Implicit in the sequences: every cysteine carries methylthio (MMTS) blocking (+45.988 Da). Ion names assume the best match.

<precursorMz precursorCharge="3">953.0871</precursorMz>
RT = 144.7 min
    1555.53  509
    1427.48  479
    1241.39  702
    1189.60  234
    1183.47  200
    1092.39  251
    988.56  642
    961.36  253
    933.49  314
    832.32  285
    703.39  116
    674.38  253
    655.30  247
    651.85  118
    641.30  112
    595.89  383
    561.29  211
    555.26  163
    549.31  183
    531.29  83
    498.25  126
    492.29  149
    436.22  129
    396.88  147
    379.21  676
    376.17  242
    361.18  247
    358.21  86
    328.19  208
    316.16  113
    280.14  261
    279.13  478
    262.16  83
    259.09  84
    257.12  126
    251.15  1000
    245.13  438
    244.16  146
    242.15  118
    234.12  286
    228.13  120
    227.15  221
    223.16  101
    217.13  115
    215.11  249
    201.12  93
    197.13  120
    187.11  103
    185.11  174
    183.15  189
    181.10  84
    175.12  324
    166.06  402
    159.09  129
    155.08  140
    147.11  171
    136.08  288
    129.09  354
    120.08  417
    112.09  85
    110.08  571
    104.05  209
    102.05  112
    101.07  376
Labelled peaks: 175.12 is y1, 361.18 is y3, 181.10 is y3^2, 498.25 is y4, 555.26 is y5, 832.32 is y7, 961.36 is y8, 1092.39 is y9, 1241.39 is y10, 1427.48 is y12, 1555.53 is y13, 1183.47 is y21^2, 251.15 is b2, 379.21 is b3, 492.29 is b4, 549.31 is b5, 703.39 is b7, 933.49 is b9, 531.29 is b10^2, 1189.60 is b11, 651.85 is b12^2, 223.16 is a2, 155.08 is int. GP, 187.11 is int. SV, 242.15 is int. QI, 101.07 is imm Q, 104.05 is imm M, 112.09 is imm R-NH3
Likeliest peptide: IHQIGPGMVQQIQSVCMECQGHGER
Assignment confidence: 0.99
PTMs: only the fixed ones; Chemical formula: C115H189N37O36S6; Error: -0.9 ppm; Explained intensity: 48%; Neutral mass: 2856.239 Da; Stretches of unproven order: I1-H2, P6-G7, M8-V9, S14-V15, C19-Q20, G23-E24

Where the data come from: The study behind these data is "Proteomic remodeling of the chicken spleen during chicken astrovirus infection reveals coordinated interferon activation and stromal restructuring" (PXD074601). Taxon: Gallus gallus. Sample conditions: strain: specific-pathogen-free White Leghorn; material: spleen; time: 4 days post-infection. Proteolytic enzyme: trypsin. The peptides were measured on Q Exactive.